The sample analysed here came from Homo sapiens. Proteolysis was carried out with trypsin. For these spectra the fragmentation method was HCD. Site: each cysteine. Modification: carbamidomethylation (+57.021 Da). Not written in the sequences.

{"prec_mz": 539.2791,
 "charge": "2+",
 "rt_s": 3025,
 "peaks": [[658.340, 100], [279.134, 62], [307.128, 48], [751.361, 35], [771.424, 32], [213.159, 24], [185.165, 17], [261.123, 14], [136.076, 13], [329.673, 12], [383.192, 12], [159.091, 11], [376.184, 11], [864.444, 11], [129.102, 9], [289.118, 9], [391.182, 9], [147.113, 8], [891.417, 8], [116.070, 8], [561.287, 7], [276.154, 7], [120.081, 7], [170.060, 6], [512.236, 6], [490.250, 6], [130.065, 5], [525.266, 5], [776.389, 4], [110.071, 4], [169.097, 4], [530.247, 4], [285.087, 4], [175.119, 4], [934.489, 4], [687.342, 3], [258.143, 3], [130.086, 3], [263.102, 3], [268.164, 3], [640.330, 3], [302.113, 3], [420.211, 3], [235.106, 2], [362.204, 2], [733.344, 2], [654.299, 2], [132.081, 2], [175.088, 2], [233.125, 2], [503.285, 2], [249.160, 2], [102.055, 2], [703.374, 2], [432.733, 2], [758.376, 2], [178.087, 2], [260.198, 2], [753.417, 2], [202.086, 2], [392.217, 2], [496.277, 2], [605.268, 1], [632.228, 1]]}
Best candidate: (+42.01)-TYLPAVDEK (99%)
Theoretical neutral mass: 1076.5390 Da | Precursor error: +4.3 ppm | Cleavages seen: 8 of 8 | Species: Homo sapiens | Precursor neutral mass: 1076.544 Da
Interpreted peaks:
E immonium: 102.055
a1: 116.070
y1-H2O: 129.102
y1-NH3: 130.086
Y immonium: 136.076
y1: 147.113
internal-PA: 169.097
y2-H2O: 258.143
internal-PAV: 268.164
y2: 276.154
a2: 279.134
b2-H2O: 289.118
b2: 307.128
y6++: 329.673
internal-PAVD: 383.192
y3: 391.182
a3: 392.217
b3: 420.211
y4: 490.250
internal-PAVDE: 512.236
y5: 561.287
y6-H2O: 640.330
y6: 658.340
y7-H2O: 753.417
y7: 771.424
y8: 934.489